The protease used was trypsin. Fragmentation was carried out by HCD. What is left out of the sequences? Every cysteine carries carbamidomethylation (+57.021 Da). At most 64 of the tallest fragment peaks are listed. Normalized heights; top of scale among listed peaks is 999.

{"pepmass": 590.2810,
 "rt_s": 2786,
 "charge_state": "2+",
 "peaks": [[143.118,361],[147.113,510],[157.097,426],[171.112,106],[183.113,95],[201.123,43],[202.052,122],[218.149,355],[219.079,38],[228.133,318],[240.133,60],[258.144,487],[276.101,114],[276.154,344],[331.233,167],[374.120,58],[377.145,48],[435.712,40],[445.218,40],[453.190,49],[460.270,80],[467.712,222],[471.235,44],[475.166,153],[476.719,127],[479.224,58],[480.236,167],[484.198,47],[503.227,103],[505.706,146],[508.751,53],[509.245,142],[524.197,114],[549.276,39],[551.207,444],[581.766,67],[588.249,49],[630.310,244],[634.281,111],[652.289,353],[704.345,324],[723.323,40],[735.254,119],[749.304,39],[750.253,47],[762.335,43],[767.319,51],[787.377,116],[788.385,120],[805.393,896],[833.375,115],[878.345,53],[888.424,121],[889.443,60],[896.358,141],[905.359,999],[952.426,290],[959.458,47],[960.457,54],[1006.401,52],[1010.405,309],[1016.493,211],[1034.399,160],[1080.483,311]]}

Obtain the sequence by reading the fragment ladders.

Precursor (2+) at m/z 590.2810: neutral mass 1178.547 Da.

From the C-terminus, the y series, with water plus one proton (19.018) as its origin:
y1 147.113: +128.095 = K
y2 218.149: +71.036 = A
y3 331.233: +113.084 = L/I
y? 704.345: +373.112 = an unassigned stretch
y? 805.393: +101.048 = T
y? 952.426: +147.033 = M(+15.99)
y? 1080.483: +128.057 = a gap, perhaps Q, or A + G
Difference between MH+ and the last y ion: 99.07 = V

For the b series, read from the N-terminus and start from a proton (1.007):
b? 157.097: +156.090 = a gap, perhaps R, or G + V
b? 228.133: +71.036 = A

From b 157.097, y 1080.483 and the neutral mass: 57.02 = G

Putting the steps together: VGAM(+15.99)T{373.112}LAK. This is not a full sequence. Leu and Ile weigh the same, so both are written L.

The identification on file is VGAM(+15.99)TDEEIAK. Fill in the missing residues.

373.112: DEE, 373.112 by calculation
Total: 1178.549 Da calculated, 1178.547 Da from the precursor.

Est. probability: 99%
Annotation:
- y(1), 147.113
- b(2), 157.097
- y(2)-17, 201.123
- y(2), 218.149
- b(3), 228.133
- int. GAM(+15.99), 276.101
- y(3), 331.233
- int. DEE, 374.120
- y(8)-18^2, 467.712
- int. TDEE, 475.166
- y(8)^2, 476.719
- y(9)-18^2, 503.227
- p-17^2, 581.766
- y(6), 704.345
- y(7)-18, 787.377
- y(7), 805.393
- y(8)-64, 888.424
- y(8), 952.426
- y(10)-64, 1016.493
- y(10), 1080.483